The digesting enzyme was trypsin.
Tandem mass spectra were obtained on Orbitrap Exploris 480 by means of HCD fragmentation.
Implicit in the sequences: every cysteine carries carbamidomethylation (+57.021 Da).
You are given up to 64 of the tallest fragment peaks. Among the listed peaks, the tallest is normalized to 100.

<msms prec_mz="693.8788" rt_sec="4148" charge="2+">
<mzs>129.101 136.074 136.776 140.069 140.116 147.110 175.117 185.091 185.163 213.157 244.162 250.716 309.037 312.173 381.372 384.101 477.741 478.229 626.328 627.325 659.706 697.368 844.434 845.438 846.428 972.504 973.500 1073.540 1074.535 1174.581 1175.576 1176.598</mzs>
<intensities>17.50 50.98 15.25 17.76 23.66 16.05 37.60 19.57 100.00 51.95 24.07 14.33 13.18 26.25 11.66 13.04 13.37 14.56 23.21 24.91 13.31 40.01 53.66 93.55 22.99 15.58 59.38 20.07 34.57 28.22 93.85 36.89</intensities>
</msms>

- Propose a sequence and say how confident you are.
  1. VITTQFASNIHR - secure

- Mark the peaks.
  {"175.117": "y1", "185.163": "a2", "213.157": "b2", "312.173": "y2", "477.741": "y8-H2O++", "478.229": "y8-NH3++", "626.328": "y5", "697.368": "y6", "844.434": "y7", "972.504": "y8", "1073.540": "y9", "1174.581": "y10"}

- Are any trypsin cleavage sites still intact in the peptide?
  Zero.

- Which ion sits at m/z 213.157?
  That's b2 at m/z 213.157, in other words the first 2 residues (VI), charge 1+.